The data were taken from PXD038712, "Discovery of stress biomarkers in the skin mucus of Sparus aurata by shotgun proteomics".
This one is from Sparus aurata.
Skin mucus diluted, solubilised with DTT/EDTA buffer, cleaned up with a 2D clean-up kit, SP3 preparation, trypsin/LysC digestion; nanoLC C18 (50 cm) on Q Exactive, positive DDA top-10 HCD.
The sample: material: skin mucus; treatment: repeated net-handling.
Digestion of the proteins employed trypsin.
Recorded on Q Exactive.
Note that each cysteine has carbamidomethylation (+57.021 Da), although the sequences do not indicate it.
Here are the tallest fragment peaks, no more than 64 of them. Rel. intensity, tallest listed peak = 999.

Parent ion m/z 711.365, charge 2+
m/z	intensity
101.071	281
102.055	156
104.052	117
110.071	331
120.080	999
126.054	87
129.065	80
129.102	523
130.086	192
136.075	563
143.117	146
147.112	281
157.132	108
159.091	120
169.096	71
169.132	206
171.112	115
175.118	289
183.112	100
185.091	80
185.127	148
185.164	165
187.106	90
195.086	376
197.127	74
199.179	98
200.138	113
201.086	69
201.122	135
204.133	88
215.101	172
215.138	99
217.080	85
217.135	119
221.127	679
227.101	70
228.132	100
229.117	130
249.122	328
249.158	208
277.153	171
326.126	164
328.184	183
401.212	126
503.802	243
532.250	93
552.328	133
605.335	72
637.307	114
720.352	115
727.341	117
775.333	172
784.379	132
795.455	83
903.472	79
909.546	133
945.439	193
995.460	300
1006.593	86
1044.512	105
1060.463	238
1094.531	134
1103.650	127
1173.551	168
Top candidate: VDLVDENFTELK (high)
Calculated mass: 1420.7086 Da
Matched intensity: 26%
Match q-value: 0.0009
From protein: Ubiquitin-conjugating enzyme E2 K (UBE2K, A0A671X7D8)
Protein positions: 29-40
Protein's organism: Sparus aurata
Observed mass: 1420.715 Da
Peak annotations:
101.071	281	unassigned
102.055	156	Imm-E
104.052	117	unassigned
110.071	331	unassigned
120.080	999	Imm-F
126.054	87	unassigned
129.065	80	unassigned
129.102	523	y1-H2O+
130.086	192	y1-NH3+
136.075	563	unassigned
143.117	146	unassigned
147.112	281	y1+
157.132	108	unassigned
159.091	120	unassigned
169.096	71	unassigned
169.132	206	unassigned
171.112	115	unassigned
175.118	289	unassigned
183.112	100	unassigned
185.091	80	unassigned
185.127	148	unassigned
185.164	165	unassigned
187.106	90	a2+
195.086	376	unassigned
197.127	74	unassigned
199.179	98	unassigned
200.138	113	unassigned
201.086	69	unassigned
201.122	135	unassigned
204.133	88	unassigned
215.101	172	b2+
215.138	99	unassigned
217.080	85	unassigned
217.135	119	unassigned
221.127	679	unassigned
227.101	70	unassigned
228.132	100	unassigned
229.117	130	unassigned
249.122	328	unassigned
249.158	208	unassigned
277.153	171	unassigned
326.126	164	unassigned
328.184	183	b3+
401.212	126	unassigned
503.802	243	unassigned
532.250	93	unassigned
552.328	133	unassigned
605.335	72	unassigned
637.307	114	unassigned
720.352	115	unassigned
727.341	117	unassigned
775.333	172	unassigned
784.379	132	unassigned
795.455	83	unassigned
903.472	79	unassigned
909.546	133	unassigned
945.439	193	unassigned
995.460	300	y8+
1006.593	86	unassigned
1044.512	105	unassigned
1060.463	238	unassigned
1094.531	134	y9+
1103.650	127	unassigned
1173.551	168	unassigned